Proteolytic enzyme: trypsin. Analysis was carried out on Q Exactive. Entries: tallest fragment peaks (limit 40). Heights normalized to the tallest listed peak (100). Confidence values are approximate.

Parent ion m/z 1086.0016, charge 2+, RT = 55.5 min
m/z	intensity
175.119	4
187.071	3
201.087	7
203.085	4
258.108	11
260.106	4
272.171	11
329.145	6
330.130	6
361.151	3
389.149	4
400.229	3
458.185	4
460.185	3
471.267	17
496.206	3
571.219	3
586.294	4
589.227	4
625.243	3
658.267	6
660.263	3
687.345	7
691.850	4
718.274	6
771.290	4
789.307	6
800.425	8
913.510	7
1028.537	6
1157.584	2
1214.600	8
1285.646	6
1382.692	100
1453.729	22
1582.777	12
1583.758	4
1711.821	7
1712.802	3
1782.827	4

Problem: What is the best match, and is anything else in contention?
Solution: {"MAGEAEEAPAGEDILTDAQPR": "99%"}

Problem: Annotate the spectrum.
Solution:
ion	m/z
y1	175.12
GE internal	187.07
EA internal	201.09
b2	203.09
AGE internal	258.11
b3	260.11
y2	272.17
AGEA internal	329.15
EAE internal	330.13
a4	361.15
b4	389.15
y3	400.23
b5	460.19
y4	471.27
b6-H2O	571.22
y5	586.29
b6	589.23
y6	687.35
y13^2	691.85
b7	718.27
b8-H2O	771.29
b8	789.31
y7	800.43
y8	913.51
y9	1028.54
y10	1157.58
y11	1214.60
y12	1285.65
y13	1382.69
y14	1453.73
y15	1582.78
y16	1711.82

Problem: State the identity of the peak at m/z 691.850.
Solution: m/z 691.850 is y13^2: the last 13 residues (PAGEDILTDAQPR), charge 2+.

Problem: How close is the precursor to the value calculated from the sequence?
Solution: m/z calculated: 1085.9997. Resulting error: +1.8 ppm.

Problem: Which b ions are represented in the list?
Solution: b2, b3, b4, b5, b6, b7 and b8.